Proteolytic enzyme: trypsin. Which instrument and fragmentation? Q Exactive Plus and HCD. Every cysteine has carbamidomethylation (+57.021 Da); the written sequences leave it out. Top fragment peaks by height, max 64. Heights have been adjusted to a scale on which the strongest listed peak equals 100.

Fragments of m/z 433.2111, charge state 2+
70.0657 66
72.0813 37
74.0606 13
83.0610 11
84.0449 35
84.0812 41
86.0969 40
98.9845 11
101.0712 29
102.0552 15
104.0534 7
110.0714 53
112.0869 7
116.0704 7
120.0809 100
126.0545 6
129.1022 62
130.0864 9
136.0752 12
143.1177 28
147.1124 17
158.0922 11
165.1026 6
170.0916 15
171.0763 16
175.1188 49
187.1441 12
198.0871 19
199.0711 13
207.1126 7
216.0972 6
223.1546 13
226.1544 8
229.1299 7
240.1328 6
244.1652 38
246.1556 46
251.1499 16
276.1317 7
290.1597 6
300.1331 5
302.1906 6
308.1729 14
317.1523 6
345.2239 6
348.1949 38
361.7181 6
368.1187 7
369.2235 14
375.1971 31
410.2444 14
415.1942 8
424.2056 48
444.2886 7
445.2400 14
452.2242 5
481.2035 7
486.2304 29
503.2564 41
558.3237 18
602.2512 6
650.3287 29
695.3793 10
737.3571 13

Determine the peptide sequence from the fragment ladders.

At charge 2+, a precursor m/z of 433.2111 gives a neutral mass of 864.408 Da.

The y series is read from the C-terminus and starts from water plus a proton (19.018):
y1 175.1188: +156.1010 = R
y2 246.1556: +71.0368 = A
y3 375.1971: +129.0415 = E
y4 503.2564: +128.0593 = Q
y5 650.3287: +147.0723 = F
y6 737.3571: +87.0284 = S
Taking the last y ion from MH+ leaves 128.06 = Q

Peptide match QSFQEAR; calc. mass 864.409 Da.

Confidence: almost certain, 99%
Fragment annotation: [(175.1188, "y1+"), (246.1556, "y2+"), (375.1971, "y3+"), (503.2564, "y4+"), (650.3287, "y5+"), (737.3571, "y6+"), (216.0972, "b2+"), (158.0922, "y1-NH3+"), (229.1299, "y2-NH3+"), (486.2304, "y4-NH3+"), (317.1523, "y5-NH3++"), (198.0871, "b2-H2O+"), (199.0711, "b2-NH3+"), (602.2512, "b5-H2O+"), (101.0712, "a1+"), (424.2056, "p-H2O++"), (84.0449, "Imm-E-H2O"), (102.0552, "Imm-E"), (112.0869, "Imm-R-NH3"), (120.0809, "Imm-F")]